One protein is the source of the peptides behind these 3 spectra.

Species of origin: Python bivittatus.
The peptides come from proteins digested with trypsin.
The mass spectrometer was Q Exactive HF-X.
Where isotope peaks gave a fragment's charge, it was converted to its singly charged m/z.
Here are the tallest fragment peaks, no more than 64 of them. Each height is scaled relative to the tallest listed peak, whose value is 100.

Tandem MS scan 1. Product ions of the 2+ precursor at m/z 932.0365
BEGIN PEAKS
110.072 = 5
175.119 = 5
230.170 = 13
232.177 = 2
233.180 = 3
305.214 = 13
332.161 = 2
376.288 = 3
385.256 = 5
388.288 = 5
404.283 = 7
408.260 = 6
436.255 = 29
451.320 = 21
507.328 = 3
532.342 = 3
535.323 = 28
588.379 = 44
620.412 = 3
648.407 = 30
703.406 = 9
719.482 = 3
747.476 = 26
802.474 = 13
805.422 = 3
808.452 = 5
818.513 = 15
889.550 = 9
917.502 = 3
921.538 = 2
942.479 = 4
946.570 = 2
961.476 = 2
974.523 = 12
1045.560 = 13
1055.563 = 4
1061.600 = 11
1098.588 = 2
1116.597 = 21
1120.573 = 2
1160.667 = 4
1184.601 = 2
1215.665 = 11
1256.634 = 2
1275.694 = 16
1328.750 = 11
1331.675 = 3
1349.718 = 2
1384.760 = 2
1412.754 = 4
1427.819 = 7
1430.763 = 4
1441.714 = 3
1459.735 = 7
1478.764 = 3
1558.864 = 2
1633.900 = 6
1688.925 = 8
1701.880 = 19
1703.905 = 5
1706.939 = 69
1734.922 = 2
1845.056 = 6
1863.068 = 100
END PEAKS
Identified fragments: y1 +K(+304.21) at 451.320, y2 +H at 588.379, y3 +D at 703.406, y4 +V at 802.474, y5 +D at 917.502, y6 +G at 974.523, y7 +A at 1045.560, y8 +A at 1116.597, y9 +V at 1215.665, y10 +L at 1328.750, y11 +V at 1427.819, b1 +(+304.21)-M at 436.255, b2 +V at 535.323, b3 +L at 648.407, b4 +V at 747.476, b5 +A at 818.513, b6 +A at 889.550, b7 +G at 946.570, b8 +D at 1061.600, b9 +V at 1160.667, b10 +D at 1275.694, b11 +H at 1412.754, y8-H2O at 1098.588, a1 at 408.260, a2 at 507.328, a3 at 620.412, a4 at 719.482, a11 at 1384.760, parent at 1863.068, imm(H) at 110.072, cleaved tag at 305.214
Possible sequences: {"(+304.21)-MVLVAAGDVDHK(+304.21)": "near certain, 99%"}

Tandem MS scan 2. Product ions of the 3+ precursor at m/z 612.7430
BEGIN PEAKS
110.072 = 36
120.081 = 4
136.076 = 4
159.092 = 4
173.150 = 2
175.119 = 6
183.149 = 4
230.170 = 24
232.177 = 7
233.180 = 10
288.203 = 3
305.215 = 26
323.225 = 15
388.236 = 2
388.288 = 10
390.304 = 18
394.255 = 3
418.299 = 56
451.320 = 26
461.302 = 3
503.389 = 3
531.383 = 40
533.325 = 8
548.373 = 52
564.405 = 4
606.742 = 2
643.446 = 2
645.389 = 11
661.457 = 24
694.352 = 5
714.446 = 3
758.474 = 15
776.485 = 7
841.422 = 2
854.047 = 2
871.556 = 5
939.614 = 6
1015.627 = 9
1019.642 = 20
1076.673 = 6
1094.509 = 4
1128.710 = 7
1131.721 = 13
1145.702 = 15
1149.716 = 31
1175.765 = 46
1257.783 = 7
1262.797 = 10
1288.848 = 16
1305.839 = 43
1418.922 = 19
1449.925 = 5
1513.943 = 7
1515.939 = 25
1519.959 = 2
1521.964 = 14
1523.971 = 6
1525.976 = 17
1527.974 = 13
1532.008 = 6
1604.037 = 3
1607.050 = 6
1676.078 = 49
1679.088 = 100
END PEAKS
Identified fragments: y1 +K(+304.21) at 451.320, y2 +P at 548.373, y3 +L at 661.457, y4 +D at 776.485, y6 +PK(+304.21) at 1305.839, y7 +L at 1418.922, b1 +(+304.21)-I at 418.299, b2 +L at 531.383, b5 +PK(+304.21)D at 1175.765, b6 +L at 1288.848, y3-H2O at 643.446, y4-H2O at 758.474, a1 at 390.304, a2 at 503.389, parent-H2O+++ at 606.742, internal PK(+304.21)D at 645.389, cleaved tag at 305.215
Possible sequences: {"(+304.21)-ILPK(+304.21)DLPK(+304.21)": "near certain, 99%"}

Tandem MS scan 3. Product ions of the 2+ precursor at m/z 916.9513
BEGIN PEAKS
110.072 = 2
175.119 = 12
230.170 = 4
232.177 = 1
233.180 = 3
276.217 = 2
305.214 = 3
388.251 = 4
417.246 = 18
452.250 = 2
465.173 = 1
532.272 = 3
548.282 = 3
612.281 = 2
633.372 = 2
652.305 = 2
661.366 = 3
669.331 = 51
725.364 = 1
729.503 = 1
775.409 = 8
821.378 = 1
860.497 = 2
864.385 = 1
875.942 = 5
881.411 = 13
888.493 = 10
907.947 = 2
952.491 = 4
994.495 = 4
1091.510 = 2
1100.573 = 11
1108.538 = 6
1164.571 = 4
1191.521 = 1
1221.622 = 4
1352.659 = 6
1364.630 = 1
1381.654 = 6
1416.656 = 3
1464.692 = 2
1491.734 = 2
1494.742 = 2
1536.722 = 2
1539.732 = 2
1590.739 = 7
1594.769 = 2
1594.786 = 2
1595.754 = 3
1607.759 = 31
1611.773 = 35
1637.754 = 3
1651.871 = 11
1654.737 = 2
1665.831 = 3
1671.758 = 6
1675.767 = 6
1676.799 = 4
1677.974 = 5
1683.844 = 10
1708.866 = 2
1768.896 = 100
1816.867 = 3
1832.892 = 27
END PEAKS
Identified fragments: y1 +R at 175.119, y3 +LE at 417.246, y4 +D at 532.272, y5 +H at 669.331, y7 +PD at 881.411, y8 +L at 994.495, y9 +N at 1108.538, y10 +I at 1221.622, y11 +C(+57.02) at 1381.654, b1 +(+304.21)-M(+15.99) at 452.250, b2 +C(+57.02) at 612.281, b3 +I at 725.364, b5 +NL at 952.491, b7 +PD at 1164.571, b9 +HD at 1416.656, y5-NH3 at 652.305, y7-NH3 at 864.385, y9-NH3 at 1091.510, y11-NH3 at 1364.630, b2-CH4SO at 548.282, b3-CH4SO at 661.366, b4-CH4SO at 775.409, b5-CH4SO at 888.493, b7-CH4SO at 1100.573, b9-CH4SO at 1352.659, b11-CH4SO at 1594.786, b11-NH3++ at 821.378, parent-H2O++ at 907.947, parent at 1832.892, internal PDHD at 465.173, imm(H) at 110.072, cleaved tag at 305.214
Possible sequences: {"(+304.21)-M(+15.99)C(+57.02)INLPDHDLER": "near certain, 99%"}

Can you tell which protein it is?
Cytochrome b-c1 complex subunit 1, mitochondrial (LOC103055348, A0A9F2MWI5).

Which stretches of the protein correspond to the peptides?
ILPKDLPK (136-143), MVLVAAGDVDHK (230-241), MCINLPDHDLER (380-391).

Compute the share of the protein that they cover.
Sequence coverage is 7% (32 of 481 residues).